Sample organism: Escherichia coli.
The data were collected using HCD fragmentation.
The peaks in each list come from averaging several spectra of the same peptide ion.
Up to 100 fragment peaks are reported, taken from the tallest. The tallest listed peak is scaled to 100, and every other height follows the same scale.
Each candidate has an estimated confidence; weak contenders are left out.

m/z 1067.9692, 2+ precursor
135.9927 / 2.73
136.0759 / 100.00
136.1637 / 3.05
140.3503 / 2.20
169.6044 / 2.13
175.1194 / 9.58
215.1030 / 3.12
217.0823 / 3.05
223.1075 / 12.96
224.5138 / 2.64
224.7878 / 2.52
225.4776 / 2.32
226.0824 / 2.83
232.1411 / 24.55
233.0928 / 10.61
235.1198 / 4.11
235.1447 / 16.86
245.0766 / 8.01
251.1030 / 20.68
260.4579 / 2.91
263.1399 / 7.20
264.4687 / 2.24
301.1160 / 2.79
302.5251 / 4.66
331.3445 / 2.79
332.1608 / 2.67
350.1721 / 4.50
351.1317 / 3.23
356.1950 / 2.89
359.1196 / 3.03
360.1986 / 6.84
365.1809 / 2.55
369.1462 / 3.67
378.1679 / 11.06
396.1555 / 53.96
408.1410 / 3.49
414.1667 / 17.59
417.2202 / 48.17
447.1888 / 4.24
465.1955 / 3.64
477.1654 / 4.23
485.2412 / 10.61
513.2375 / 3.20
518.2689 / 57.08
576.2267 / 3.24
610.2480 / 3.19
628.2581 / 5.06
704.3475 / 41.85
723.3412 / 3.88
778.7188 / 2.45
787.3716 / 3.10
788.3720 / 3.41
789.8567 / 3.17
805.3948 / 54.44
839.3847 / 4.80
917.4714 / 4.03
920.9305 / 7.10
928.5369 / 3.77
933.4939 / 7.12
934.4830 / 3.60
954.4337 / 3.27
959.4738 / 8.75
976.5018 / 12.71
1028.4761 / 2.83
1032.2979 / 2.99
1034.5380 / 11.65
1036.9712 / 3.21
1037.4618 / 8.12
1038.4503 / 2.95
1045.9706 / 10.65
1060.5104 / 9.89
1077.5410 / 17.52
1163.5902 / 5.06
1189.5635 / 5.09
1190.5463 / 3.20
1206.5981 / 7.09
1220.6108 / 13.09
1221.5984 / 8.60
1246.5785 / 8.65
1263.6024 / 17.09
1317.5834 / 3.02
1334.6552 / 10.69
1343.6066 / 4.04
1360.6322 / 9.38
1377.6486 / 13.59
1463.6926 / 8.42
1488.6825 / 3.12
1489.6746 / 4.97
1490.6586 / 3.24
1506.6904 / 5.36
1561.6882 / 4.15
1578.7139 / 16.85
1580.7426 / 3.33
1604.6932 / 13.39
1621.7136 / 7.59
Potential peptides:
1. YSYVDE(co2)NGETKTWTGQGR | 0.99
Share of listed intensity explained: 66%
Order taken from the database: Y1-S2
Fragment annotation:
136.0759  Imm-Y
175.1194  y1
215.1030  internal-VD
223.1075  a2
232.1411  y2
233.0928  b2-H2O
235.1447  internal-YV-CO
251.1030  b2
263.1399  internal-YV
301.1160  internal-NGE
332.1608  internal-SYV-H2O
350.1721  internal-SYV
360.1986  y3
378.1679  internal-YVD
396.1555  b3-H2O
414.1667  b3
417.2202  y4
465.1955  internal-SYVD
485.2412  a4
513.2375  b4
518.2689  y5
610.2480  b5-H2O
628.2581  b5
704.3475  y6
788.3720  y7-NH3
805.3948  y7
933.4939  y8
934.4830  y8 isotope
1034.5380  y9
1163.5902  y10
1220.6108  y11
1221.5984  y11 isotope
1334.6552  y12
1489.6746  y13-H2O
1490.6586  y13-NH3
1604.6932  y14-H2O